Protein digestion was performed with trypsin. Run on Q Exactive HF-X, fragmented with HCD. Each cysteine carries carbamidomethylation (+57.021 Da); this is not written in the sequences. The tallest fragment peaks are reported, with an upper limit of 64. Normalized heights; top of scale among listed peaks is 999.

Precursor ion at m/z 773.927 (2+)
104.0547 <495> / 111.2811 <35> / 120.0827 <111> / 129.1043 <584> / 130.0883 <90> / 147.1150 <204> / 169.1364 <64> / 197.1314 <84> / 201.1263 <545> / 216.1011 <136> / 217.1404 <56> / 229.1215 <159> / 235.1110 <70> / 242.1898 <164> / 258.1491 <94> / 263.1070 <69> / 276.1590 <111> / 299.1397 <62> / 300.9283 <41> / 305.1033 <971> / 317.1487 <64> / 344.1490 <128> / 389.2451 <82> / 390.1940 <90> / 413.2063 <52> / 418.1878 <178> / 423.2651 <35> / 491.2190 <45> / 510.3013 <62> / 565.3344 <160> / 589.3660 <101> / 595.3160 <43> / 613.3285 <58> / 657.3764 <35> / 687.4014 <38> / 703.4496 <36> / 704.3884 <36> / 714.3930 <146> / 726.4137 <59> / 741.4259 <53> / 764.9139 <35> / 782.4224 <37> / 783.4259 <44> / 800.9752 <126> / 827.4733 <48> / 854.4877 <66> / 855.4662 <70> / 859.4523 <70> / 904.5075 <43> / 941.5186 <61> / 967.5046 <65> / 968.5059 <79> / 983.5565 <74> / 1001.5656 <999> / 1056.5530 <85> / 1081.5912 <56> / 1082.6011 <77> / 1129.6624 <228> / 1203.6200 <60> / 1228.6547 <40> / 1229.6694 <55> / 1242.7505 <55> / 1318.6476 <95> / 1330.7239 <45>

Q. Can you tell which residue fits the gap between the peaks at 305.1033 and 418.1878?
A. The gap is 113.0845, which matches leucine or isoleucine (L/I), residue mass 113.0841.

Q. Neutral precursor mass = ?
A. The m/z less the proton mass (1.00728), all multiplied by 2, is 1545.839 Da.

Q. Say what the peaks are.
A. 104.05 immonium M; 129.10 y1-H2O+; 130.09 y1-NH3+; 147.12 y1+; 201.13 int. SI; 229.12 int. ID; 242.19 int. IK; 258.15 y2-H2O+; 276.16 y2+; 305.10 b2+; 389.25 y3+; 390.19 a3+; 413.21 int. PSID; 418.19 b3+; 565.33 y10++; 589.37 y5+; 613.33 int. PSIDSL; 687.40 y12++; 704.39 y6+; 764.91 precursor-H2O++; 904.51 y8+; 983.56 y9-H2O+; 1001.57 y9+; 1129.66 y10+; 1242.75 y11+

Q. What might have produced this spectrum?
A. [Acetyl]-MMIKPSIDSLLEK (prob. 99%)

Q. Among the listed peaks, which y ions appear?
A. y1, y2, y3, y5, y6, y8, y9, y10, y11 and y12.

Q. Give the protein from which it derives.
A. DNA-directed RNA polymerase subunit omega (rpoZ, A0A291KIU7, Brochothrix thermosphacta), residues 1 to 13.

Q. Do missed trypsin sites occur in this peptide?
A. Count: 0.

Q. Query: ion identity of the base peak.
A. At m/z 1001.5656: y9+, corresponding to the last 9 residues (PSIDSLLEK), charge 1+.